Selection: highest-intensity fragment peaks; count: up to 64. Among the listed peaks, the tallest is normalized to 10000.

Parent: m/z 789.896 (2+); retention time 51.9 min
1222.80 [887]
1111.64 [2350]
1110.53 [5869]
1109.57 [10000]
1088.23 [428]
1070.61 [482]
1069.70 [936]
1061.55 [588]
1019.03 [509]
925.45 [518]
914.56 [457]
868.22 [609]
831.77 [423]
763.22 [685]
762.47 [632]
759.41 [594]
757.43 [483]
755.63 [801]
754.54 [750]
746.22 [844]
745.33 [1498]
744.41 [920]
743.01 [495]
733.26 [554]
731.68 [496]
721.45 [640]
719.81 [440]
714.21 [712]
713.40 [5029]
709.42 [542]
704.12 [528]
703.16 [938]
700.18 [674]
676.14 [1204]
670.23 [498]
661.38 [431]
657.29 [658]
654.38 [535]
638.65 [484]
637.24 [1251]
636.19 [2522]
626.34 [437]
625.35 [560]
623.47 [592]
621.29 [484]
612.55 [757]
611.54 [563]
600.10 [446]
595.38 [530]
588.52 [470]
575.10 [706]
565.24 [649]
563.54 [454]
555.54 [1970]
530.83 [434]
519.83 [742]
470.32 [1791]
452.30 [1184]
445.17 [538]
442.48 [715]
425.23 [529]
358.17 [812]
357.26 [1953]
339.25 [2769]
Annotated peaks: 721.45 [y6]; 925.45 [y8 +GF]; 1109.57 [y10 +PS]; 555.54 [y10++]; 1222.80 [y11 +I]; 676.14 [y12++ +Q]; 357.26 [b3 +EVQ]; 470.32 [b4 +I]; 654.38 [b6 +PS]; 339.25 [b3-H2O]; 452.30 [b4-H2O]; 1110.53 [y10 M+1]
Putative peptide: EVQIPSGFEQLGM[Oxidation]K - fairly high, 90%
Chemical formula: C69H111N17O23S; Share of listed intensity explained: 42%; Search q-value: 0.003; Taxon: Trypanosoma cruzi

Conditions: organism=Trypanosoma cruzi Dm28c. Recorded for this sample: strain: Dm28c; genotype: wild type. Enzyme: trypsin. Which instrument? LTQ Orbitrap XL ETD. MS2 resolution: low (0.5 m/z tolerance).